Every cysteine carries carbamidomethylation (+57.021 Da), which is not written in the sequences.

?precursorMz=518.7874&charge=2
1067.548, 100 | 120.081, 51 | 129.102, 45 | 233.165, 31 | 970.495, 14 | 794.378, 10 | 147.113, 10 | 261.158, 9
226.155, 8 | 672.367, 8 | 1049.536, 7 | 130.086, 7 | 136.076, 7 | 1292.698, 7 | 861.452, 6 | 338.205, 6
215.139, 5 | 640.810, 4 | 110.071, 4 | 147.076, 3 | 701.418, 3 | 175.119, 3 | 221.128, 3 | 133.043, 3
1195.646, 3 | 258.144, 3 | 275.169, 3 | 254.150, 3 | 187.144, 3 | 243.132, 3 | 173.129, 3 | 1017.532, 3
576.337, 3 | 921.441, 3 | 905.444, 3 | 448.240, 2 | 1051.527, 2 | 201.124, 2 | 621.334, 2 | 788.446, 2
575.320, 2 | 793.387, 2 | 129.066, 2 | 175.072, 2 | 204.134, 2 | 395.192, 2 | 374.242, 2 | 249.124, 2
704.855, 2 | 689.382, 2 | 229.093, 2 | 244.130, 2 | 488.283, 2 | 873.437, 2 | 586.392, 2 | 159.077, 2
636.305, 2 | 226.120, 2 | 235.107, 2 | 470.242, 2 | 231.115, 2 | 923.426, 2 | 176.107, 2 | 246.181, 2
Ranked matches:
#1 FTVEIKDGK, 95%
Elemental formula: C47H77N11O15
Mass error: +0.2 ppm
Intensity explained: 29%
Backbone bonds with an ion: 4 of 8
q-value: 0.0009
Taxon: Nematostella vectensis
Observed mass: 1035.560 Da
Matched peaks: 120.081 (imm. F), 129.102 (y_1-H2O), 130.086 (y_1-NH3), 147.113 (y_1), 204.134 (y_2), 221.128 (a_2), 231.115 (b_2-H2O), 249.124 (b_2), 689.382 (y_6), 788.446 (y_7), 873.437 (b_8-NH3)

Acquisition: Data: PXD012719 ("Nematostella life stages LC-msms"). The sample was prepared from Nematostella vectensis. Proteolytic enzyme: trypsin. MS instrument: Q Exactive. The peak lists were processed by MaxQuant, which moves fragments of known charge to their 1+ m/z.